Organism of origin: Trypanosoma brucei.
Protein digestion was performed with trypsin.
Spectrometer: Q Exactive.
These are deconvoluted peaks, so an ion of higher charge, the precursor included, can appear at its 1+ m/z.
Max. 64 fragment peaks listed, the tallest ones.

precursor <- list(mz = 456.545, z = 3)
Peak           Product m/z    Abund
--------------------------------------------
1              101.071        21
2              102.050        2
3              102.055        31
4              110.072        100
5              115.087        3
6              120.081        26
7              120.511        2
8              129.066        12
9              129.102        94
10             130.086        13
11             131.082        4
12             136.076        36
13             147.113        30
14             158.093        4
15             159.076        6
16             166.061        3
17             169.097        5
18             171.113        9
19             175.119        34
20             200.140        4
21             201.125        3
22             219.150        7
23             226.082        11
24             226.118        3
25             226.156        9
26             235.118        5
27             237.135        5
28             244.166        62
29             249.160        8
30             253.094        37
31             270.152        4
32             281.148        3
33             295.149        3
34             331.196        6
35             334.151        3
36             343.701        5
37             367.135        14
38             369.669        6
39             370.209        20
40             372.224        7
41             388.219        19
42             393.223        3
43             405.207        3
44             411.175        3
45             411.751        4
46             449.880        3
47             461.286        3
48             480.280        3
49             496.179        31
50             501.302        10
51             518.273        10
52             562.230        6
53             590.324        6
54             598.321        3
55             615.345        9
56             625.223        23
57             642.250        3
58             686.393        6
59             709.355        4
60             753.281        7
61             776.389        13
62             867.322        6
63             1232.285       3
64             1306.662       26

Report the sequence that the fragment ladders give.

The precursor appears at m/z 456.545 with charge 3+; its neutral mass is 1366.613 Da.

y series, C-terminal residue first, counted from water plus a proton (19.018):
y1 147.113: +128.095 = K
y2 244.166: +97.053 = P
y3 331.196: +87.030 = S
y4 388.219: +57.023 = G
y5 501.302: +113.083 = L/I
y6 615.345: +114.043 = N
The last y ion falls 752.28 short of MH+, which corresponds to a gap, left open

Here is the b series, read from the N-terminus and starting from a proton (1.007):
b2 253.094: +252.087 = a gap that fits D + H (order open)
b3 367.135: +114.041 = N
b4 496.179: +129.044 = E
b5 625.223: +129.044 = E
b6 753.281: +128.058 = Q
b7 867.322: +114.041 = N

From these steps alone: <gap 252.087>NEEQNLGSPK. L stands for leucine or isoleucine, which have the same mass.

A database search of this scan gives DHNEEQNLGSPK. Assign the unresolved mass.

DH accounts for the 252.087 gap (calc. 252.086).
Whole peptide: calculated 1366.611 Da, measured 1366.613.

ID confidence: very strong
Ions assigned: imm. Q (101.071) | imm. E (102.055) | imm. H (110.072) | y1-H2O (129.102) | y1-NH3 (130.086) | y1 (147.113) | int LG (171.113) | y2-H2O (226.156) | y2 (244.166) | b2 (253.094) | y3 (331.196) | b3 (367.135) | y4-H2O (370.209) | y4 (388.219) | b4 (496.179) | y5 (501.302) | y6-NH3 (598.321) | y6 (615.345) | b5 (625.223) | b6 (753.281) | b7 (867.322)